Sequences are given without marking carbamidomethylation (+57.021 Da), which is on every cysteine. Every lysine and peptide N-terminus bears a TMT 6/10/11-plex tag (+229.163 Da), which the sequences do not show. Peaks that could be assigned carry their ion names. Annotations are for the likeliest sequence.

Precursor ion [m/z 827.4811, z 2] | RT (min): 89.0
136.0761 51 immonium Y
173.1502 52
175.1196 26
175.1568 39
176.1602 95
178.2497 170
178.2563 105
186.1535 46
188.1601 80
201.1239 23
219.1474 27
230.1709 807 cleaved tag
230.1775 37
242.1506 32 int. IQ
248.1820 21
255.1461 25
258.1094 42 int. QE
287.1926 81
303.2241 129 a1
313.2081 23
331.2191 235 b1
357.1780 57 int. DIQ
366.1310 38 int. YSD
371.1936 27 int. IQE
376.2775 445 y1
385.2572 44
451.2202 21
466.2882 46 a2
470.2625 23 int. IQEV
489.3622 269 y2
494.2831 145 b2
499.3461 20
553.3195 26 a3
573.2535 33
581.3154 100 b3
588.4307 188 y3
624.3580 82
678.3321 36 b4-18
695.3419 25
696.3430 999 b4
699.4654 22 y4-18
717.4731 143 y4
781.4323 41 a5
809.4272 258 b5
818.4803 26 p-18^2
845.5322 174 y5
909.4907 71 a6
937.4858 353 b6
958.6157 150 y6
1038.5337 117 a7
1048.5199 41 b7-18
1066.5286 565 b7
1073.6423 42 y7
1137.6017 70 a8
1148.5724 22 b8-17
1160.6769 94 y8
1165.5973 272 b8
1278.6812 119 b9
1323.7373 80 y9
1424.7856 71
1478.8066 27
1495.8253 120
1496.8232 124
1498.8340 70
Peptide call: TYSDIQEVIK (confidence 0.99)
Molecular formula: C69[13C]8H126N14[15N]2O23 | Monoisotopic mass: 1652.9391 Da | Mass error: +5.2 ppm | Share of listed intensity explained: 81% | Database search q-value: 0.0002 | Protein match: DUF4367 domain-containing protein (Dhaf_3810, B8FRR6) | Observed mass: 1652.948 Da

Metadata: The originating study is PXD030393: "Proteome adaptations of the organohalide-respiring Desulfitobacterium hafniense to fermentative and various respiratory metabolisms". The sample is from Desulfitobacterium hafniense DCB-2. The sample: strain: DCB-2; material: cells; extract: OFF-Gel peptide fraction; fraction: 02. Digestion enzyme: trypsin. Fragmentation: HCD; instrument: Orbitrap Fusion Lumos.